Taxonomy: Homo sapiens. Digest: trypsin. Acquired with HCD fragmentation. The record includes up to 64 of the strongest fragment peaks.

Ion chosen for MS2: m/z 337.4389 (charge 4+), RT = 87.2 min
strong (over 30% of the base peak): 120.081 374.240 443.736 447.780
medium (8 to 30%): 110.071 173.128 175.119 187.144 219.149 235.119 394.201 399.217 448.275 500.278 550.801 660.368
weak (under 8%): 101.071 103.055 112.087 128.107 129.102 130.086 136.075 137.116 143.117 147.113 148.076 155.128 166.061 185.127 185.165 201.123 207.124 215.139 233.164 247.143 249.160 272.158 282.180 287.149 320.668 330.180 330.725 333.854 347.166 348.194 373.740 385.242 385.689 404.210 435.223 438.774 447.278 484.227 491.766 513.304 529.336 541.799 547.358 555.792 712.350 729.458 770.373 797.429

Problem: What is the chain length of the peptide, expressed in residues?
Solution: Number of residues: 11.

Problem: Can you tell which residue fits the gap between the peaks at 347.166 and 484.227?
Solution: The separation is 137.061, consistent with histidine (H) at residue mass 137.059.

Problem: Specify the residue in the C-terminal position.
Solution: R, arginine.

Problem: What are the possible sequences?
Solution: FVTLVFRHGDR
Posterior probability: 0.99
Competing matches: nothing close

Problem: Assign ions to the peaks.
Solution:
- 175.12: y1 +R
- 347.17: y3 +GD
- 484.23: y4 +H
- 320.67: y5²⁺ +R
- 394.20: y6²⁺ +F
- 443.74: y7²⁺ +V
- 500.28: y8²⁺ +L
- 333.85: y8³⁺
- 550.80: y9²⁺ +T
- 247.14: b2 +FV
- 348.19: b3 +T
- 770.37: y6-NH3
- 385.69: y6-NH3²⁺
- 435.22: y7-NH3²⁺
- 491.77: y8-NH3²⁺
- 541.80: y9-H2O²⁺
- 330.18: b3-H2O
- 219.15: a2
- 173.13: int(VT-CO)
- 187.14: int(TL-CO)
- 201.12: int(VT)
- 215.14: int(TL)
- 110.07: immonium H
- 112.09: immonium R-NH3
- 120.08: immonium F